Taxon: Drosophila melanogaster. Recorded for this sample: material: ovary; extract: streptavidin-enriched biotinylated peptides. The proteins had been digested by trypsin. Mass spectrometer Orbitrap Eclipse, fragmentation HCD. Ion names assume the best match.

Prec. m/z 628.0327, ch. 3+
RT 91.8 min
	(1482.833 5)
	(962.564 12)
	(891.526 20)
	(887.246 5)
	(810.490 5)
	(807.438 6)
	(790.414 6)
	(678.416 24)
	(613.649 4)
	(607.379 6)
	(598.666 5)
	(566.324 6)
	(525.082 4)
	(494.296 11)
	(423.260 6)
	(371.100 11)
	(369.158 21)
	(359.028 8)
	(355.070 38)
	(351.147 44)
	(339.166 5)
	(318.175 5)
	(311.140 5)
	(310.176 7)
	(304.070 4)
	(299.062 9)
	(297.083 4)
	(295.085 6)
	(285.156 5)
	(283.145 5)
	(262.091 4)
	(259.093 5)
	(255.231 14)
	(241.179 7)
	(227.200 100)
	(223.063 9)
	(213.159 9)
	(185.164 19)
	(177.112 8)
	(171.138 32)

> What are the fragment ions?
a2 = 185.164 | b2 = 213.159 | int(LGN) = 285.156 | y2 = 310.176 | y3 = 423.260 | y4 = 494.296 | y5 = 607.379 | y6 = 678.416 | b7-NH3 = 790.414 | b7 = 807.438 | y8 = 891.526 | y9 = 962.564

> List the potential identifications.
IVYFLGNLANVALALYK (99%)

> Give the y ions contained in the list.
y2, y3, y4, y5, y6, y8 and y9.

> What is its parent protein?
ER membrane protein complex subunit 4 (EMC4, Q9VNQ3), residues 116 to 132.

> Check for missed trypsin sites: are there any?
It has none.

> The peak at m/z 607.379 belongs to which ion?
The signal at m/z 607.379 corresponds to y5, namely the last 5 residues (LALYK), charge 1+.